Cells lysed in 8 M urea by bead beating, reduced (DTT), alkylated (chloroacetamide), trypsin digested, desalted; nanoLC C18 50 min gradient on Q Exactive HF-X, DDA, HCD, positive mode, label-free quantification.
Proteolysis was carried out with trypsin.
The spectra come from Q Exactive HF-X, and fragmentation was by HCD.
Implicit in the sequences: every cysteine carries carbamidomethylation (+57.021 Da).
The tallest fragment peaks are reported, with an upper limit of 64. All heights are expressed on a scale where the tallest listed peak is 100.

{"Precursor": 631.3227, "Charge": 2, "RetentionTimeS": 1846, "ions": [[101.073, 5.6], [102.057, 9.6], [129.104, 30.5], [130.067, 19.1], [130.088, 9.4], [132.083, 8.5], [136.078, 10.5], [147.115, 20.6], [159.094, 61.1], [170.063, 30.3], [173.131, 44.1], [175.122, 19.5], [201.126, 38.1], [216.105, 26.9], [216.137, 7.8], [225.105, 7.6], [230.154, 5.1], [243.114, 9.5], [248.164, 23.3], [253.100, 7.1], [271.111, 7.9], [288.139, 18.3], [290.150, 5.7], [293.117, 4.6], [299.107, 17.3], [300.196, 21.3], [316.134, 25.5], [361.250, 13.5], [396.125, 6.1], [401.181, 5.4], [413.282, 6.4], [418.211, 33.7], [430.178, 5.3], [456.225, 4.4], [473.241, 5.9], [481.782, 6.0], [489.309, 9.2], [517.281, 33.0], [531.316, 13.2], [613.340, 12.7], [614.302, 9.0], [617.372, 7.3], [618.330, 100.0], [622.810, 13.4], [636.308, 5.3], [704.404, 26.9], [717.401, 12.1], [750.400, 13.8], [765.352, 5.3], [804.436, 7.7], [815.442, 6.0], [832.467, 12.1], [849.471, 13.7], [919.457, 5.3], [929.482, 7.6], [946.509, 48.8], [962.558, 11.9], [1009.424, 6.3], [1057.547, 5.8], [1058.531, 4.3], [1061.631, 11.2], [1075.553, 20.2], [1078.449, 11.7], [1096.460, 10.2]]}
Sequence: WENQSQQLTK (near certain, 99%)
Formula: C54H84N16O19; Theoretical neutral mass: 1260.6099 Da; Precursor mass error: +16.6 ppm; Cleavages seen: 9 of 9
Assigned peaks: 101.073: immonium Q, 102.057: immonium E, 129.104: y1-H2O, 130.088: y1-NH3, 147.115: y1, 159.094: immonium W, 230.154: y2-H2O, 248.164: y2, 288.139: a2, 316.134: b2, 361.250: y3, 430.178: b3, 489.309: y4, 617.372: y5, 622.810: prec-NH3²⁺, 704.404: y6, 815.442: y7-NH3, 832.467: y7, 929.482: y8-NH3, 946.509: y8, 1057.547: y9-H2O, 1058.531: y9-NH3, 1075.553: y9